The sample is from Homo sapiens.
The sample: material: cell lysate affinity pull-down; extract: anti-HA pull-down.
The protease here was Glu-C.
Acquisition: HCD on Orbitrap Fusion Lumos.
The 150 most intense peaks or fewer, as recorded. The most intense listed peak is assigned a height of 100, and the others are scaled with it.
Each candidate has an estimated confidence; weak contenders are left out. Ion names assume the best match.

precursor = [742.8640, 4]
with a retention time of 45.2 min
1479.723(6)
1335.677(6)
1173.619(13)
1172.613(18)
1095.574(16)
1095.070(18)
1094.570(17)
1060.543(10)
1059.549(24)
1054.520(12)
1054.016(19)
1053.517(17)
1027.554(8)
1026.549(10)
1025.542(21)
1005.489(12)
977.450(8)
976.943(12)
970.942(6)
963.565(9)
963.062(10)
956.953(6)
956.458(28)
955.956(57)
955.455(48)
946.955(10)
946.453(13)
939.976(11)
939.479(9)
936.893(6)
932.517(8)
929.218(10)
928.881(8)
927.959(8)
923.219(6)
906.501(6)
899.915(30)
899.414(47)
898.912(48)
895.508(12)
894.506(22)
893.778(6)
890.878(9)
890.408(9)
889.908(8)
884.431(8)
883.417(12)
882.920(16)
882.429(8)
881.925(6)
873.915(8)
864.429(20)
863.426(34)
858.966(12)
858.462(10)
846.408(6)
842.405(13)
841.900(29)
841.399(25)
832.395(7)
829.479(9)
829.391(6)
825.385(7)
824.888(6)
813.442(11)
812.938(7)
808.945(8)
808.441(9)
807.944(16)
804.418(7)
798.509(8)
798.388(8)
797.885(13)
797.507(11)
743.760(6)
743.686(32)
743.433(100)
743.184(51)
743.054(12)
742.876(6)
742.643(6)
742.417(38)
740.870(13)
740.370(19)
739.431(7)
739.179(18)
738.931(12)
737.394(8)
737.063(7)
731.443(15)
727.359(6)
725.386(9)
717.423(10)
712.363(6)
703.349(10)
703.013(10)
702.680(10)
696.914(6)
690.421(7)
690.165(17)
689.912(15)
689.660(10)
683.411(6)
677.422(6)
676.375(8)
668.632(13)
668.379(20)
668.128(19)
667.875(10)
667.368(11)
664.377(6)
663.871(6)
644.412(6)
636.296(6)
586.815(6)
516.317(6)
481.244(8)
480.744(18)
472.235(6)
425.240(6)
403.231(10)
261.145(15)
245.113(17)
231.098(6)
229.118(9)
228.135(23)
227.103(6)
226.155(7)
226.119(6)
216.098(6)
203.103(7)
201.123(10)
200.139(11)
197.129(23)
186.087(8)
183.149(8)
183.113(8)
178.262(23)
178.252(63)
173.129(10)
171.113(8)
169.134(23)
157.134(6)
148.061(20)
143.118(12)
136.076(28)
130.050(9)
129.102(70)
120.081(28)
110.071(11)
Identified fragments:
148.061 → y1 +E
403.231 → y3 +RV
516.317 → y4 +L
644.412 → y5 +K
731.443 → y6 +S
894.506 → y7 +Y
1025.542 → y8 +M
1335.677 → y10 +YF
1479.723 → y12 +GS
740.370 → y12²⁺
797.885 → y13²⁺ +D
841.399 → y14²⁺ +S
955.455 → y16²⁺ +LD
1053.517 → y18²⁺ +PV
702.680 → y18³⁺
228.135 → b2 +LN
863.426 → b7
480.744 → b8²⁺ +P
1059.549 → b9 +V
586.815 → b10²⁺ +L
130.050 → y1-H2O
229.118 → y2-H2O
832.395 → y14-H2O²⁺
946.453 → y16-H2O²⁺
846.408 → b7-NH3
472.235 → b8-NH3²⁺
889.908 → b16-H2O²⁺
200.139 → a2
425.240 → internal PVLD
120.081 → immonium F
136.076 → immonium Y
481.244 → b8²⁺ iso1
703.013 → y18³⁺ iso1
703.349 → y18³⁺ iso2
740.870 → y12²⁺ iso1
798.388 → y13²⁺ iso1
841.900 → y14²⁺ iso1
842.405 → y14²⁺ iso2
864.429 → b7 iso1
890.408 → b16-H2O²⁺ iso1
895.508 → y7 iso1
946.955 → y16-H2O²⁺ iso1
955.956 → y16²⁺ iso1
956.458 → y16²⁺ iso2
956.953 → y16²⁺ iso3
1026.549 → y8 iso1
1027.554 → y8 iso2
1054.016 → y18²⁺ iso1
1054.520 → y18²⁺ iso2
Rank 1: LNYKNTEPVLDSDGSYFMYSKLRVE - 0.99
Mods: none | Calculated monoisotopic mass: 2967.4324 Da | Share of listed intensity explained: 35% | Measured neutral mass: 2967.427 Da